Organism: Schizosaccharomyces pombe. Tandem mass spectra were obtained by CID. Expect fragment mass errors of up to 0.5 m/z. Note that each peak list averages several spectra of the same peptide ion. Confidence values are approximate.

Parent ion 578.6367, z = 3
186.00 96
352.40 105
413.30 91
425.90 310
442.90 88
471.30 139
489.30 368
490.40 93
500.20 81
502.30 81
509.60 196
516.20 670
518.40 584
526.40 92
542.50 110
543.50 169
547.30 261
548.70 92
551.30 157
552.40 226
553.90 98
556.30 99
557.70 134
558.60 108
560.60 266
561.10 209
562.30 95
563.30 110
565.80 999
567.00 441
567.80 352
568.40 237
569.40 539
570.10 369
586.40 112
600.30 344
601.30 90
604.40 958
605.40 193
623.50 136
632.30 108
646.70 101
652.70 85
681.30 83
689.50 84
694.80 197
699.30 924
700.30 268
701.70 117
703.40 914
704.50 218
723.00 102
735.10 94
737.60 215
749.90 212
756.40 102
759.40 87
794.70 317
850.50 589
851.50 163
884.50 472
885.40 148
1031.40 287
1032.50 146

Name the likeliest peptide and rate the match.
IEDIEVGQFVDGTIAK
Probability: 99%

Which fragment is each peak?
y7++ 352.40; y8++ 425.90; b8++ 442.90; b4 471.30; y5 489.30; y5 isotope 490.40; b9++ 516.20; y10++ 518.40; b10++ 565.80; b5 600.30; b5 isotope 601.30; y6 604.40; y6 isotope 605.40; b11++ or y12-H2O++ 623.50; y12++ 632.30; b6 699.30; b6 isotope 700.30; y7 703.40; y7 isotope 704.50; b14-H2O++ 749.90; b7 756.40; b15++ 794.70; y8 850.50; y8 isotope 851.50; b8 884.50; b8 isotope 885.40

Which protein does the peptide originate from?
rRNA biogenesis protein rrp5 (rrp5, O74835), residues 484 to 499.

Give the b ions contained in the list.
b4, b5, b6, b7, b8, b9, b10 and b15.